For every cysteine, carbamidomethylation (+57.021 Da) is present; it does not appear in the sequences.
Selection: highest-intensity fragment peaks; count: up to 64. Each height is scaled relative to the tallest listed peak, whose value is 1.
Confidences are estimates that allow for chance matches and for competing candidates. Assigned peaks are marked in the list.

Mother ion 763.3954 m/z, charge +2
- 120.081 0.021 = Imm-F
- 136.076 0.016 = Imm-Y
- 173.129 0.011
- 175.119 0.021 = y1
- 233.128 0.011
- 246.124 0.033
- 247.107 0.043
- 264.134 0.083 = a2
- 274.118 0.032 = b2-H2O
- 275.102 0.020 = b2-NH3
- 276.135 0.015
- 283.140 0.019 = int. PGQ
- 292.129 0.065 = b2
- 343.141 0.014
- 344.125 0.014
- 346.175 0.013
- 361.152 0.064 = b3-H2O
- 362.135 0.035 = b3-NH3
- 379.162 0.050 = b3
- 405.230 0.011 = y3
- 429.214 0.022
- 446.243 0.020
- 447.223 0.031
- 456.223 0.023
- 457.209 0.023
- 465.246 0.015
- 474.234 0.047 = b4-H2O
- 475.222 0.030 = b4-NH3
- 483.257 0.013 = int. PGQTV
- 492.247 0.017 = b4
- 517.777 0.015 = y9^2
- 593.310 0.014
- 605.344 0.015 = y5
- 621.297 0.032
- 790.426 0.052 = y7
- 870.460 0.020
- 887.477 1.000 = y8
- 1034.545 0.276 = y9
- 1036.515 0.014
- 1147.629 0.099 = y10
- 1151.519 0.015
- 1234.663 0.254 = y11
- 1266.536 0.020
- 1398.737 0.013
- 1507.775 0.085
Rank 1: QYSLFPGQTVVMR
Confidence: 0.99
Molecular formula: C69H108N18O19S
Precursor error: +0.2 ppm
Cleavages seen: 8 of 12

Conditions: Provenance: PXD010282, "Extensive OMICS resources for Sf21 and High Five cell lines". The study's record names Spodoptera frugiperda and Trichoplusia ni. Sample details: strain: High Five; material: cells; extract: tryptic peptides, high pH reversed-phase prefractionated; method: MaxQuant Andromeda peak list, HCD FTMS. Digestion: trypsin. Fragments with a clear isotope pattern were recalculated as singly charged ions.